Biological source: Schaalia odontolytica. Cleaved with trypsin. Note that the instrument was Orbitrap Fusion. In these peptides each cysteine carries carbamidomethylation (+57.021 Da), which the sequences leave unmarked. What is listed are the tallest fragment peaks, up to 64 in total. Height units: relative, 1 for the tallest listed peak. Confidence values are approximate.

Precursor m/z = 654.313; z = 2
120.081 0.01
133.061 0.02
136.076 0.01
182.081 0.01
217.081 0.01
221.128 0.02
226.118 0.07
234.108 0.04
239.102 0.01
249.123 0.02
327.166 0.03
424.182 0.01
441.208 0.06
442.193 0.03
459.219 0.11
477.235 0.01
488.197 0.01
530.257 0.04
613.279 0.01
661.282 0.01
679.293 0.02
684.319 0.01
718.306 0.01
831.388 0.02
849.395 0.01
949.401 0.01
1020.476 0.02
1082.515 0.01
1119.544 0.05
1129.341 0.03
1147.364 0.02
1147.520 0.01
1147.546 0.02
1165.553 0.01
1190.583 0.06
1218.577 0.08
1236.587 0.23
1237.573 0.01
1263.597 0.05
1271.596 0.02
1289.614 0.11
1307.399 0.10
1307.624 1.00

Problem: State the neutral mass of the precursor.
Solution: 1306.611 Da, obtained as 2 × (m/z − 1.00728).

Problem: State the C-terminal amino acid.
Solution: It is asparagine (N).

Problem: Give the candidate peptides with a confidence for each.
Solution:
1. FTIDSDVAPQTN [near certain]

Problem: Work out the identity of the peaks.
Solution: 459.22 y4, 441.21 y4-H2O, 530.26 y5, 234.11 y2, 442.19 y4-NH3, 831.39 y8, 133.06 y1, 249.12 b2, 679.29 b6, 221.13 a2, 120.08 immonium F, 849.40 b8, 217.08 y2-NH3, 477.24 b4, 661.28 b6-H2O

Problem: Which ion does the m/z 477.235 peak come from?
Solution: The peak at m/z 477.235 is b4: the first 4 residues (FTID), charge 1+.

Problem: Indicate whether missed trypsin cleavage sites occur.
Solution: No.